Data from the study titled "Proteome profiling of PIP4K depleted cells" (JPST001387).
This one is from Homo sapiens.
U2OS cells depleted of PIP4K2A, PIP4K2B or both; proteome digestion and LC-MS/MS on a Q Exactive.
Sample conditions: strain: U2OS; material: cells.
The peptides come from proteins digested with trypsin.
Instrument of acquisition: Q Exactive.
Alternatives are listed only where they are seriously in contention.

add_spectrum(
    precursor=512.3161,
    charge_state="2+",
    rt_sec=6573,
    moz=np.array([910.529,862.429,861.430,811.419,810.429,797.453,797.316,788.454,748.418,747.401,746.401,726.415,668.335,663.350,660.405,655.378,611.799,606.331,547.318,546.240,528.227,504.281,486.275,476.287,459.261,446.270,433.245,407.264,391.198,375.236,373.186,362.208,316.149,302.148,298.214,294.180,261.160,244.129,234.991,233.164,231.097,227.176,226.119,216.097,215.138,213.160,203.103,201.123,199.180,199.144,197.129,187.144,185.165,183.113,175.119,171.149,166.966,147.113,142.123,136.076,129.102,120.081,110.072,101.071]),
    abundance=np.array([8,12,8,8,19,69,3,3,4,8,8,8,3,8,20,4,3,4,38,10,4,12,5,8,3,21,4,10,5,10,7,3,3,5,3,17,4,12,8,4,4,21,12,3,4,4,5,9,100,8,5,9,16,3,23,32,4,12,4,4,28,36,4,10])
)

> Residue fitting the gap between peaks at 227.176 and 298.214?
Observed 71.038, residue mass 71.037, matched to alanine (A).

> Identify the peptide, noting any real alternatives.
IIAATFLFK
Probability: 0.99
Lower-ranked matches: -

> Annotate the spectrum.
  147.113 y1
  294.180 y2
  407.264 y3
  655.378 y5
  726.415 y6
  797.453 y7
  910.529 y8
  227.176 b2
  298.214 b3
  129.102 y1-H2O
  199.180 a2
  226.119 AAT-H2O internal
  244.129 AAT internal
  362.208 TFL internal
  391.198 AATF internal
  433.245 ATFL internal
  120.081 imm(F)
Probably co-isolated: ITESDLSQLTASIR (3+, m/z 511.94): y1 175.119, b2 215.138, y3 375.236, y4 446.270, b5 546.240, y5 547.318, y6 660.405